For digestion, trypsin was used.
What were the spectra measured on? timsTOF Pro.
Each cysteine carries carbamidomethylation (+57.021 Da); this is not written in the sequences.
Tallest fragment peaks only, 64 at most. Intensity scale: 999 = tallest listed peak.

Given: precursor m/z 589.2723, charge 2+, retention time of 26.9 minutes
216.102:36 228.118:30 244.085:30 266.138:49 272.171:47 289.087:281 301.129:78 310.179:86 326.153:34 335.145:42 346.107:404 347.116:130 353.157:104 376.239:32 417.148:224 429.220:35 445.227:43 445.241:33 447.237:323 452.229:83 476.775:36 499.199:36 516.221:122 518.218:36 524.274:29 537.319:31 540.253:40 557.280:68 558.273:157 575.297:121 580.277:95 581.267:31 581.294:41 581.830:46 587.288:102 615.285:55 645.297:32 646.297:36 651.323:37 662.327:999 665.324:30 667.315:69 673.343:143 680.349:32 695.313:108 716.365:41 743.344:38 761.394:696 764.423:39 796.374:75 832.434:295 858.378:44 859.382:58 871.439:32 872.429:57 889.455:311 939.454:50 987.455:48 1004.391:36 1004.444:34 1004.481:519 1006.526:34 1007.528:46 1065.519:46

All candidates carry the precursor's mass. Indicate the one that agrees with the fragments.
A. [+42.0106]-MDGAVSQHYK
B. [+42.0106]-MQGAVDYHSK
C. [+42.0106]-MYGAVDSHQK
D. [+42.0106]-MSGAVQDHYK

Select A ([+42.0106]-MDGAVSQHYK).

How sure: 99%
Peak identities: 310.179 [y2], 447.237 [y3], 575.297 [y4], 662.327 [y5], 761.394 [y6], 832.434 [y7], 889.455 [y8], 445.227 [y8 2+], 1004.481 [y9], 289.087 [b2], 346.107 [b3], 417.148 [b4], 558.273 [y4-NH3], 645.297 [y5-NH3], 871.439 [y8-H2O], 872.429 [y8-NH3], 987.455 [y9-NH3], 301.129 [HY internal], 335.145 [SQH-H2O internal], 353.157 [SQH internal], 452.229 [VSQH internal], 516.221 [SQHY internal]